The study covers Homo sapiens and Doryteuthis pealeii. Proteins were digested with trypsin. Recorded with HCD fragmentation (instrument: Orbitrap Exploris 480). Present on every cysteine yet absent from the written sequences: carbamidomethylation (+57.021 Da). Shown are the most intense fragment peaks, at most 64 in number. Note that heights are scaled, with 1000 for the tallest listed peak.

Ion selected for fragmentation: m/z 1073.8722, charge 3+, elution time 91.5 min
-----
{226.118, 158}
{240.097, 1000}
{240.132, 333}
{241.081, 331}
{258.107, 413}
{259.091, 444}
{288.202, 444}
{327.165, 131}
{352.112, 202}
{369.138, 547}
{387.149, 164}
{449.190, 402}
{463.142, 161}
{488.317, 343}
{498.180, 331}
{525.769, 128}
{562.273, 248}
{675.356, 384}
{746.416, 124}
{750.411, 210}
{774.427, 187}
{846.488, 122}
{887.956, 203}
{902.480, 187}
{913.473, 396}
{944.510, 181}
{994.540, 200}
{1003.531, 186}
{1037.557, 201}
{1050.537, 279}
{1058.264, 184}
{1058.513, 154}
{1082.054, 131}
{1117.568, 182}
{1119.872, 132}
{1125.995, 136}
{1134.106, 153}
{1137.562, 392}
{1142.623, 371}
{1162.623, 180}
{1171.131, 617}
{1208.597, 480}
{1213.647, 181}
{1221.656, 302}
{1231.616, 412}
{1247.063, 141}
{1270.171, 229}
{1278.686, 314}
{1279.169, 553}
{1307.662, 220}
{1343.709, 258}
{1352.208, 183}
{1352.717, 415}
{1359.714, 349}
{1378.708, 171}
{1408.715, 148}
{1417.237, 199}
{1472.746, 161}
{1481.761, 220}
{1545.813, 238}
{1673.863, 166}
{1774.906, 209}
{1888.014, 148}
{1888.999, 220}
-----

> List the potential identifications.
EEEEFNTGPLSVLTQSVKNNTQVLINCR - 0.99

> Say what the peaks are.
241.081  b2-H2O
259.091  b2
449.190  y3
562.273  y4
675.356  y5
774.427  y6
887.956  y15 2+
902.480  y7
944.510  y16 2+
1003.531  y8
1037.557  y18 2+
1117.568  y9
1134.106  y20-NH3 2+
1142.623  y20 2+
1162.623  y21-NH3 2+
1171.131  y21 2+
1221.656  y22 2+
1231.616  y10
1270.171  y23-NH3 2+
1278.686  y23 2+
1343.709  y24-NH3 2+
1352.208  y24 2+
1352.717  y24 2+ isotope
1359.714  y11
1472.746  y26-NH3 2+
1545.813  y13
1673.863  y14
1774.906  y15
1888.014  y16

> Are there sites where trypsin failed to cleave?
Missed cleavage count: 1; located after K18.

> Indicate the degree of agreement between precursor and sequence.
Computed m/z 1073.8699, giving +2.2 ppm error.

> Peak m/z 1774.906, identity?
Identity of m/z 1774.906: y15 - the last 15 residues (TQSVKNNTQVLINCR), charge 1+.